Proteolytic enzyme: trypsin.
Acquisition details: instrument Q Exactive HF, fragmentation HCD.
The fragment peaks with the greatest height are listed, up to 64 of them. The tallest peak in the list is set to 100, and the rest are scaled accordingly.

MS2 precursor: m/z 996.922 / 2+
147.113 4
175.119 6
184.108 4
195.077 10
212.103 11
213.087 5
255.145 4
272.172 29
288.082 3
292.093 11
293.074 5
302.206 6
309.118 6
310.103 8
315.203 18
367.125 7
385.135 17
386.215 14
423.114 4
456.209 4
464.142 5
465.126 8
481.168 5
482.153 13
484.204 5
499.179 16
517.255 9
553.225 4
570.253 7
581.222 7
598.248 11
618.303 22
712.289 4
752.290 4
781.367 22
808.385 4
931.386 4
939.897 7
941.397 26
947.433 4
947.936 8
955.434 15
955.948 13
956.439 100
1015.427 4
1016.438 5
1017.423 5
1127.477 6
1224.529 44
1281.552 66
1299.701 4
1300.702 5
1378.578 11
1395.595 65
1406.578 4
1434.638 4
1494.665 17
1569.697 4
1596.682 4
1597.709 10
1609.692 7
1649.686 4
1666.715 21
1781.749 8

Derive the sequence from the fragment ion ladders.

Precursor neutral mass is 1991.829 Da (m/z 996.922, charge state 2+).

Reading the y ions from the C-terminus, with water plus a proton (19.018) as the start:
y1 175.119: +156.101 = R
y2 272.172: +97.053 = P
y3 386.215: +114.043 = N
y4 517.255: +131.040 = M
y5 618.303: +101.048 = T
y6 781.367: +163.064 = Y
y7 941.397: +160.030 = C(+57.02)
y8 1127.477: +186.080 = W
y9 1224.529: +97.052 = P
y10 1281.552: +57.023 = G
y11 1395.595: +114.043 = N
y12 1494.665: +99.070 = V
y13 1609.692: +115.027 = D
y14 1666.715: +57.023 = G
y15 1781.749: +115.034 = D
What remains between the final y ion and the whole peptide (MH+)? 211.09 = perhaps N + P (order unknown)

b series | from N-terminus | start H+ (1.007):
b2 212.103: +211.096 = perhaps N + P (order unknown)
b ion 499.179: +287.076 = a stretch that the mass alone does not identify
b ion 598.248: +99.069 = V
b ion 712.289: +114.041 = N

So far the sequence reads [211.096 Da]DGDVNGPWC(+57.02)YTMNPR, with masses in place of the unread parts.

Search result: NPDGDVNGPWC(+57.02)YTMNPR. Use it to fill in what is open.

Gap 211.096 -> NP (211.096)
Whole peptide: calculated 1991.825 Da, measured 1991.829.

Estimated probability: 0.99
Ion assignments:
1281.552 → y10
1395.595 → y11
1224.529 → y9
272.172 → y2
941.397 → y7
618.303 → y5
781.367 → y6
1666.715 → y14
385.135 → PDGD internal
1494.665 → y12
499.179 → b5
386.215 → y3
482.153 → b5-NH3
1378.578 → y11-NH3
598.248 → b6
212.103 → b2
195.077 → b2-NH3
517.255 → y4
310.103 → b3-NH3
1781.749 → y15
581.222 → b6-NH3
367.125 → b4-NH3
570.253 → a6
1609.692 → y13
939.897 → y16 2+
1127.477 → y8
175.119 → y1
309.118 → b3-H2O
484.204 → PDGDV internal
481.168 → b5-H2O
213.087 → PD internal
712.289 → b7
931.386 → y16-NH3 2+
1649.686 → y14-NH3
752.290 → b8-NH3
184.108 → a2
255.145 → y2-NH3
288.082 → DGD internal